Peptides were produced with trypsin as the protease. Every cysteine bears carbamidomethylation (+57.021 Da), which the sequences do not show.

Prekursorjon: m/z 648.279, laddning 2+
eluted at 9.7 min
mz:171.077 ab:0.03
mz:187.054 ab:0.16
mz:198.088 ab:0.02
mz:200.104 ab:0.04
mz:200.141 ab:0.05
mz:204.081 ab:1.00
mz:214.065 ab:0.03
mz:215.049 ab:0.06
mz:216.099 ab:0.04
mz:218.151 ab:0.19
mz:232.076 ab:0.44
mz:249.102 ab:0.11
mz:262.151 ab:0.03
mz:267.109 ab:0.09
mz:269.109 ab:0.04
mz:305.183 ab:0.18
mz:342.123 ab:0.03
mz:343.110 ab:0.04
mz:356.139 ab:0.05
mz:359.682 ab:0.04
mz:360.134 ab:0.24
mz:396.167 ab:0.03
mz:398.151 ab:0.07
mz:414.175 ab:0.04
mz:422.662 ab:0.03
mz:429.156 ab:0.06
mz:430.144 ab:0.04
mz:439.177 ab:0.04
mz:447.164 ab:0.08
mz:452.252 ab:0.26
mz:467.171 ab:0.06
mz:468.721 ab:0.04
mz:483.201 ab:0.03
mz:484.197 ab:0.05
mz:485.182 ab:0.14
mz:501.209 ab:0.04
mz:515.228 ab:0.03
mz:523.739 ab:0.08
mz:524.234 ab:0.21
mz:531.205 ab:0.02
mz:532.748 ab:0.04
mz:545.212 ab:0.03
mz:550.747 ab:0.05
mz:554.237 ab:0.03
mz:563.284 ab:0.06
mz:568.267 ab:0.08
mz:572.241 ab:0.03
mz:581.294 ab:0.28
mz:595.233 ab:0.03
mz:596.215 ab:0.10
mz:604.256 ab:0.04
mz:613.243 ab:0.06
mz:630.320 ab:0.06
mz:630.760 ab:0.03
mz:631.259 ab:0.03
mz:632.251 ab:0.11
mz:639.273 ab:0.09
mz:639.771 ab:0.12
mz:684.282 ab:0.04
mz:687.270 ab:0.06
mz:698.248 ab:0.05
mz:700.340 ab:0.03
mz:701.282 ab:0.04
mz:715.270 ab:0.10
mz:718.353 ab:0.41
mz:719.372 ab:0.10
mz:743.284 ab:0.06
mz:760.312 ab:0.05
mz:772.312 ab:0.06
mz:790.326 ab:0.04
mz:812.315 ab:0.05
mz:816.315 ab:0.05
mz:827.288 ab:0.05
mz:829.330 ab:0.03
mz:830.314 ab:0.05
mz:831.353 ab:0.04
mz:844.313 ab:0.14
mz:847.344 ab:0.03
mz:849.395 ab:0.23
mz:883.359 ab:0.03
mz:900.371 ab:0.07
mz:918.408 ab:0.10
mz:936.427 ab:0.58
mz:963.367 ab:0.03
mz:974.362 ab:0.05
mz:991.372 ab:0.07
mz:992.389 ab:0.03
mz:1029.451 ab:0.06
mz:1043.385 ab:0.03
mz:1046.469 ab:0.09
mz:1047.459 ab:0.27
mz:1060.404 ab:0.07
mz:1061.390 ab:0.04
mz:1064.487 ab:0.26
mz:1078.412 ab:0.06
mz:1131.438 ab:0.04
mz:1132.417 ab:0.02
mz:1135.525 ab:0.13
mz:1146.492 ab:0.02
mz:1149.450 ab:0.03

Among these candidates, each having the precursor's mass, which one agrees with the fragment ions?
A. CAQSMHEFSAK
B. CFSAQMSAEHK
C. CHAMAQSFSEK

Answer: A
b and y ions matched: 22 for A, 5 for B and 3 for C.

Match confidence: confident
Fragment annotation:
* 218.15 = y2
* 305.18 = y3
* 452.25 = y4
* 581.29 = y5
* 718.35 = y6
* 359.68 = y6++
* 849.40 = y7
* 936.43 = y8
* 468.72 = y8++
* 1064.49 = y9
* 532.75 = y9++
* 1135.53 = y10
* 568.27 = y10++
* 232.08 = b2
* 360.13 = b3
* 447.16 = b4
* 715.27 = b6
* 844.31 = b7
* 422.66 = b7++
* 991.37 = b8
* 1078.41 = b9
* 1149.45 = b10
* 200.14 = y2-H2O
* 563.28 = y5-H2O
* 700.34 = y6-H2O
* 918.41 = y8-H2O
* 1046.47 = y9-H2O
* 1047.46 = y9-NH3
* 523.74 = y9-H2O++
* 524.23 = y9-NH3++
* 214.07 = b2-H2O
* 342.12 = b3-H2O
* 343.11 = b3-NH3
* 429.16 = b4-H2O
* 430.14 = b4-NH3
* 698.25 = b6-NH3
* 827.29 = b7-NH3
* 974.36 = b8-NH3
* 1060.40 = b9-H2O
* 1061.39 = b9-NH3
* 1131.44 = b10-H2O
* 1132.42 = b10-NH3
* 204.08 = a2
* 687.27 = a6
* 816.32 = a7
* 639.27 = precursor-H2O++
* 639.77 = precursor-NH3++
* 198.09 = int QS-H2O
* 200.10 = int AQ
* 216.10 = int QS
* 267.11 = int HE
* 269.11 = int MH
* 356.14 = int SMH
* 396.17 = int HEF-H2O
* 398.15 = int MHE
* 414.18 = int HEF
* 484.20 = int QSMH
* 485.18 = int SMHE
* 501.21 = int HEFS